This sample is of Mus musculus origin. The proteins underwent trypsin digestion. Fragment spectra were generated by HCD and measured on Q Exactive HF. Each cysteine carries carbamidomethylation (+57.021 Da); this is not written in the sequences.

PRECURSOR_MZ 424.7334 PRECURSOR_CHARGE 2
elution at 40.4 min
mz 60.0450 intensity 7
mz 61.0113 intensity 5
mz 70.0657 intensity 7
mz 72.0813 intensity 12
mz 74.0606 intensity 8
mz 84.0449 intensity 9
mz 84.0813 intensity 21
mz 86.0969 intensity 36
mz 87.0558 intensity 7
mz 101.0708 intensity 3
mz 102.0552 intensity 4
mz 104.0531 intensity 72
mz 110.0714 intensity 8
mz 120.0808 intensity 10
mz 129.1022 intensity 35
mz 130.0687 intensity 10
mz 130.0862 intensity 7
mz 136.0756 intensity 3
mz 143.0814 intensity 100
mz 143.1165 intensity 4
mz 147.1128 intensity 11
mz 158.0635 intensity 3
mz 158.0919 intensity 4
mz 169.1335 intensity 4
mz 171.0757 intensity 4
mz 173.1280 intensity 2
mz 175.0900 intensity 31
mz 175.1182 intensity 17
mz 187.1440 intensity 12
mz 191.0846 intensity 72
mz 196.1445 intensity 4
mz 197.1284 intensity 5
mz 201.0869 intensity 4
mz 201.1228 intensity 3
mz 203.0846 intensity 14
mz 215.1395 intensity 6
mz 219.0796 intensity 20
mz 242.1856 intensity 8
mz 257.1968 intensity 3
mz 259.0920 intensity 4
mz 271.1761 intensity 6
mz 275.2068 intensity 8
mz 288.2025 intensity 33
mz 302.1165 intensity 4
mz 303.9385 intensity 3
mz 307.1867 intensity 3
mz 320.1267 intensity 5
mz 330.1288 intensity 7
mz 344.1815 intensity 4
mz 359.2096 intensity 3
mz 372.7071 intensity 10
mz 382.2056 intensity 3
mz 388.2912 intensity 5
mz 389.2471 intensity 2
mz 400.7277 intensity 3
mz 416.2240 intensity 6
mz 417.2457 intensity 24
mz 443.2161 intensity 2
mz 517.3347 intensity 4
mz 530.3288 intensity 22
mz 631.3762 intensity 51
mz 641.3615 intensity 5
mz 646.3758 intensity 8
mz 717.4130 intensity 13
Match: MAEELKK
Est. probability: 0.95
Molecular formula: C36H65N9O12S
Explained intensity: 35%
Bonds covered: 6 of 6
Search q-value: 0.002
Stretches of unproven order: none
Fragment matches: y1 = 147.1128; y2 = 275.2068; y3 = 388.2912; y4 = 517.3347; y5 = 646.3758; y6 = 717.4130; y6++ = 359.2096; b2 = 203.0846; y1-H2O = 129.1022; y1-NH3 = 130.0862; y2-H2O = 257.1968; a2 = 175.0900; AEE internal = 330.1288; AEEL internal = 443.2161; immonium E-H2O = 84.0449; immonium K-NH3 = 84.0813; immonium L/I = 86.0969; immonium E = 102.0552; immonium M = 104.0531